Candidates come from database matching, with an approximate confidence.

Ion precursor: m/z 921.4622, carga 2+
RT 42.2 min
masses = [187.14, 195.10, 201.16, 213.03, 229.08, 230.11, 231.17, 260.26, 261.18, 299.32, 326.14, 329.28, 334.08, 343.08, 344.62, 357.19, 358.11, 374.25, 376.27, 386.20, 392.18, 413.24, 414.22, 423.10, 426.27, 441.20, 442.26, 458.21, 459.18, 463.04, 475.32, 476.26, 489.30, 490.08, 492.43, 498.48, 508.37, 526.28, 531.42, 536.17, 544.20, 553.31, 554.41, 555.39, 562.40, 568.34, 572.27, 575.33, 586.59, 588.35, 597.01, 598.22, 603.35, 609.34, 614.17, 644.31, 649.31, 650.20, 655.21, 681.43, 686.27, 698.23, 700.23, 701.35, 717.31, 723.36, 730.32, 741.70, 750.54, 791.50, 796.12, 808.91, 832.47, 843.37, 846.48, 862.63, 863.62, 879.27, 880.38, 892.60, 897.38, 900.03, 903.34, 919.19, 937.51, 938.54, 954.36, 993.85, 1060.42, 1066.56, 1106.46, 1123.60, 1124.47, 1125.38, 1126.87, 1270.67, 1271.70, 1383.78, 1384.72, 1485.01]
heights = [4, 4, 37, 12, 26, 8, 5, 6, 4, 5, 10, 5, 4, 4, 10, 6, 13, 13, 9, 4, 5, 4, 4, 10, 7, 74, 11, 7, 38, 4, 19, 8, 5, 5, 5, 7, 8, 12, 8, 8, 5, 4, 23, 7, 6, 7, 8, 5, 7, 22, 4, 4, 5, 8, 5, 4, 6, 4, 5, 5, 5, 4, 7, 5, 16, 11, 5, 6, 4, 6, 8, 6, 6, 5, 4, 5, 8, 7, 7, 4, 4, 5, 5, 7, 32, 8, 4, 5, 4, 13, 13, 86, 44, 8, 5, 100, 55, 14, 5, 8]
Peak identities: 260.26 y2, 374.25 y3, 475.32 y4, 588.35 y5, 717.31 y6, 880.38 y7, 937.51 y8, 1066.56 y9, 1123.60 y10, 1270.67 y11, 1383.78 y12, 229.08 b2, 358.11 b3, 459.18 b4, 572.27 b5, 357.19 y3-NH3, 458.21 y4-NH3, 1106.46 y10-NH3, 441.20 b4-H2O, 554.41 b5-H2O, 201.16 a2, 442.26 b4-H2O iso1, 476.26 y4 iso1, 555.39 b5-H2O iso1, 938.54 y8 iso1, 1124.47 y10 iso1, 1271.70 y11 iso1, 1384.72 y12 iso1
ID: DIETLFGEGYELTNIK [99%]
PTMs: none | Formula: C83H128N18O29 | Calculated mass: 1840.9095 Da | Mass error: +0.2 ppm | Intensity explained: 62%

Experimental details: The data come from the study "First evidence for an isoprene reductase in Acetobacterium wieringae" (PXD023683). An anaerobic enrichment culture dominated by Acetobacterium wieringae (with a minor Comamonas sp.) was grown on H2/bicarbonate with or without isoprene to find proteins involved in isoprene reduction to methylbutene. Label-free comparative metaproteomics of replicate cultures from both conditions was combined with metagenome-assembled genomes. Sample conditions: organism: enrichment culture (Acetobacterium wieringae and Comamonas sp.); material: cells; medium: H2/bicarbonate minimal medium; treatment: isoprene; time: 10 days. Protein digestion was performed with trypsin. Instrument and fragmentation method: Orbitrap Fusion Lumos, HCD. Fragment masses are of low resolution, good to about 0.5 m/z.